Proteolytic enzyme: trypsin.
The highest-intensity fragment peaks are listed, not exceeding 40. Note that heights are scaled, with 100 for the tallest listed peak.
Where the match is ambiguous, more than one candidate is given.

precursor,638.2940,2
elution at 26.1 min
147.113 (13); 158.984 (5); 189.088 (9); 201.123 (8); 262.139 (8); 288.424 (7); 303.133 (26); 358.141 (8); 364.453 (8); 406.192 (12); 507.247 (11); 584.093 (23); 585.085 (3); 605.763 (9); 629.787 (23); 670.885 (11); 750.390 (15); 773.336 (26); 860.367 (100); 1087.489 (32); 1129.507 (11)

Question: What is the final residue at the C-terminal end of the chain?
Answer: That is lysine (K).

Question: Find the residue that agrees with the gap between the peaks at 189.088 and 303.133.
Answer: Observed difference: 114.045. Matching residue: asparagine (N). Residue mass: 114.043.

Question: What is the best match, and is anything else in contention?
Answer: TSNLSHETSGDK
Confidence in the match: 0.99

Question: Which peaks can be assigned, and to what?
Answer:
m/z 147.113: y(1)
m/z 262.139: y(2)
m/z 406.192: y(4)
m/z 507.247: y(5)
m/z 773.336: y(7)
m/z 860.367: y(8)
m/z 1087.489: y(10)
m/z 189.088: b(2)
m/z 303.133: b(3)
m/z 629.787: prec-NH3^2
m/z 201.123: int(LS)

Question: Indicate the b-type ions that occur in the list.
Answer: b2 and b3.

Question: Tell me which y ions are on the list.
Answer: y1, y2, y4, y5, y7, y8 and y10.

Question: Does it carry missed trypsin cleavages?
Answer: No missed cleavages.

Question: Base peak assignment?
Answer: Peak at m/z 860.367, assigned y(8): the last 8 residues (SHETSGDK), charge 1+.